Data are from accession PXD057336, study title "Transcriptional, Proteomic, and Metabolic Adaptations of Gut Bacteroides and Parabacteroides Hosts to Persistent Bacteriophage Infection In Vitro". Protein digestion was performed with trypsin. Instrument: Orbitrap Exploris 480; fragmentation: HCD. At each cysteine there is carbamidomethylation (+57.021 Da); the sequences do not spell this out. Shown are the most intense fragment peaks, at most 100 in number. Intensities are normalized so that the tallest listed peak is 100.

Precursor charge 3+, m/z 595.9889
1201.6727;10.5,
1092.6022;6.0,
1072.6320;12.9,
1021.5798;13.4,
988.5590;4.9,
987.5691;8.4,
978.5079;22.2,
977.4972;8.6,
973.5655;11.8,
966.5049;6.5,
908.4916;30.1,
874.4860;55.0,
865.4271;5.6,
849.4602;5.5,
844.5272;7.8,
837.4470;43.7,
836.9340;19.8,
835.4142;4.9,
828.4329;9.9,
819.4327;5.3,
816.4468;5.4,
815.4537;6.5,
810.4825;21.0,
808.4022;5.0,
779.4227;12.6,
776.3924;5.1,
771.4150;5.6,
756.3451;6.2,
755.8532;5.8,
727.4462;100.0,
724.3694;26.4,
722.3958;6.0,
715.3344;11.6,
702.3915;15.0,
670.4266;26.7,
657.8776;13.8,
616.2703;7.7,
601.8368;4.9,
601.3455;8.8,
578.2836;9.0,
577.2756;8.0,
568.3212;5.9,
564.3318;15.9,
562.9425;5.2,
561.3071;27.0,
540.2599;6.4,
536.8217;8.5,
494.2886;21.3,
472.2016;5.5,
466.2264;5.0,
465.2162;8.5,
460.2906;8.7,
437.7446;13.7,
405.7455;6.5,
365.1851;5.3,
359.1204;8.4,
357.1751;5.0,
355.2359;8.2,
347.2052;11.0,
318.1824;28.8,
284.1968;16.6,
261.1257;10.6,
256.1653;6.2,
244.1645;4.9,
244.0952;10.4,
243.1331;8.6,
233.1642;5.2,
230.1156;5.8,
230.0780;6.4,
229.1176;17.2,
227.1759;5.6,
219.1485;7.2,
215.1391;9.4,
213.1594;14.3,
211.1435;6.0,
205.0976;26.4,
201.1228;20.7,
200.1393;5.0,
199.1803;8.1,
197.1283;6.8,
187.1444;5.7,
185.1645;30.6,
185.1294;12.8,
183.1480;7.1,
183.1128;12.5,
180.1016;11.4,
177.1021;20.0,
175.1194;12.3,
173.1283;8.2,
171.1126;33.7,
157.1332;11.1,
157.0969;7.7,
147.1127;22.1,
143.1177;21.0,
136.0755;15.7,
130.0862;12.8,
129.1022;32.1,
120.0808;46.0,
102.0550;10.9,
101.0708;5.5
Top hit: LDNELEVEDLKELVK - 0.90
Theoretical neutral mass: 1784.9408 Da; Explained intensity: 18%; Stretches of unproven order: D9-V14
Ions assigned: 102.0550 is imm E, 129.1022 is y1-H2O, 130.0862 is y1-NH3, 147.1127 is y1, 201.1228 is a2, 229.1176 is b2, 472.2016 is b4, 536.8217 is y9(2+), 601.3455 is y10(2+), 657.8776 is y11(2+), 722.3958 is y12(2+), 779.4227 is y13(2+), 828.4329 is y14-NH3(2+), 836.9340 is y14(2+), 844.5272 is y7, 973.5655 is y8, 1072.6320 is y9, 1201.6727 is y10
Likely also present: GFIM(ox)GPILATR (2+, m/z 596.33): 175.1194 is y1, 205.0976 is b2, 318.1824 is b3, 347.2052 is y3, 460.2906 is y4, 465.2162 is b4, 670.4266 is y6, 727.4462 is y7, 874.4860 is y8, 987.5691 is y9